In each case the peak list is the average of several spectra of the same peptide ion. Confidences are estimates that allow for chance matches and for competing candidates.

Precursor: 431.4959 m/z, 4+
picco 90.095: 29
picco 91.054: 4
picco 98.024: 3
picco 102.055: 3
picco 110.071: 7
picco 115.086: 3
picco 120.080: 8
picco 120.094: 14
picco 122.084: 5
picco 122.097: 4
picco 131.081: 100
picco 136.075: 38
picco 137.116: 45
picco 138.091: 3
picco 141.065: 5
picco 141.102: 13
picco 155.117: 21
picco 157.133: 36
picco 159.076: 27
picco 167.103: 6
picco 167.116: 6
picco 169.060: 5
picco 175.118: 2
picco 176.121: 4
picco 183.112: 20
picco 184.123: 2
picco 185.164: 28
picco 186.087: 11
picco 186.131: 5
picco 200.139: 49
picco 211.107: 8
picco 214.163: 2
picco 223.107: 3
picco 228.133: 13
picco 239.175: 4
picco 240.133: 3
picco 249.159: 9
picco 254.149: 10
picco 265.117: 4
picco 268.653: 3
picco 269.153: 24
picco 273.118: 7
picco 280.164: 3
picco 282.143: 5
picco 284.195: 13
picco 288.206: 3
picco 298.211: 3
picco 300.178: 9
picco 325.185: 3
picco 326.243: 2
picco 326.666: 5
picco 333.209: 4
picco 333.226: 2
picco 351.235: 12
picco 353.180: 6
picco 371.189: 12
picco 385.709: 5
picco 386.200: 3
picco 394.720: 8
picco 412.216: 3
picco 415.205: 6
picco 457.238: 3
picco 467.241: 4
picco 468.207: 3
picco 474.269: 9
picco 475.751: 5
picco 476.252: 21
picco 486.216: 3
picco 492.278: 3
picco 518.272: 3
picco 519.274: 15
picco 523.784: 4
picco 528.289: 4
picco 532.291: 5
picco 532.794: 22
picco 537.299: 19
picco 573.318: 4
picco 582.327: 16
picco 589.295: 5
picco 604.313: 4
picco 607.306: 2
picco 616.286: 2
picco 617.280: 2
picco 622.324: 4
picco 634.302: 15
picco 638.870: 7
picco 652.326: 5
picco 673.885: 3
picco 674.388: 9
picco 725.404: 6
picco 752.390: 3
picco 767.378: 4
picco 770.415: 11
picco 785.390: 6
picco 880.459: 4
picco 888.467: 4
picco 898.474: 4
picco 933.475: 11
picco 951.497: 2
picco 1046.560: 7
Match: SANIALVLYK[Label:13C(6)15N(2)]DGER[Label:13C(6)15N(4)]R
Confidence: probable
Modified residues: a heavy SILAC label on K10 and a heavy SILAC label on R14
Formula: C62[13C]12H125N17[15N]6O23
Share of listed intensity explained: 25%
Cleavages seen: 5 of 14
Protein: Large ribosomal subunit protein uL2 (rplB, P60422)
Location: 88-102
Order not fixed by the main ion series: S1-A2, L6-R14
Fragment annotation: 175.118 y1, 159.076 b2, 273.118 b3, 386.200 b4, 457.238 b5, 519.274 y8-NH3²⁺, 141.065 b2-H2O, 131.081 a2, 284.195 internal ALV, 298.211 internal IAL, 326.243 internal LVL, 353.180 internal GER[Label:13C(6)15N(4)], 415.205 internal YK[Label:13C(6)15N(2)]D, 468.207 internal DGER[Label:13C(6)15N(4)], 528.289 internal LYK[Label:13C(6)15N(2)]D, 102.055 immonium E, 136.075 immonium Y

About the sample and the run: Species sampled: Escherichia coli. Which fragmentation method? HCD.